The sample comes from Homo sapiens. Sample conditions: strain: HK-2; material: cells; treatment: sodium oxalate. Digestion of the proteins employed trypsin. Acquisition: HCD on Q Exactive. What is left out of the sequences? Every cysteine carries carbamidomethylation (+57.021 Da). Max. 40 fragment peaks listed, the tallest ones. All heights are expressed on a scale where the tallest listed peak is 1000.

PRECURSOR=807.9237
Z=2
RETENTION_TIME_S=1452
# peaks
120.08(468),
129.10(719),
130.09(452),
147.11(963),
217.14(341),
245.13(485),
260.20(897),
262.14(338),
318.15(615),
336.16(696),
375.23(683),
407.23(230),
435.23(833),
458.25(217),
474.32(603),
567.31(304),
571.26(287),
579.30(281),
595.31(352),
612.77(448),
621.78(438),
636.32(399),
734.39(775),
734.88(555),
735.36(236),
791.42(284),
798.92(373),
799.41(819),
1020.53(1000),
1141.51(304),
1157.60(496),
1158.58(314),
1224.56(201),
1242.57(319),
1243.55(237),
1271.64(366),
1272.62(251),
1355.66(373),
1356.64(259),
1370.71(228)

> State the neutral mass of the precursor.
A neutral mass of 1613.833 Da follows from (m/z − 1.00728) × 2.

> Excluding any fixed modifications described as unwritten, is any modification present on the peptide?
Nope.

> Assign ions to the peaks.
147.11: y1
260.20: y2
1020.53: y10
1157.60: y11
579.30: y11(2+)
1271.64: y12
636.32: y12(2+)
1370.71: y13
734.39: y14(2+)
245.13: b2
458.25: b4
595.31: b5
1141.51: b11
571.26: b11(2+)
1242.57: b12
621.78: b12(2+)
1355.66: b13
734.88: b14(2+)
129.10: y1-H2O
130.09: y1-NH3
1224.56: b12-H2O
612.77: b12-H2O(2+)
217.14: a2
567.31: a5
798.92: p-H2O(2+)
799.41: p-NH3(2+)
120.08: imm(F)

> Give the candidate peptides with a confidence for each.
FPVNHGASSEDTLLK [99%]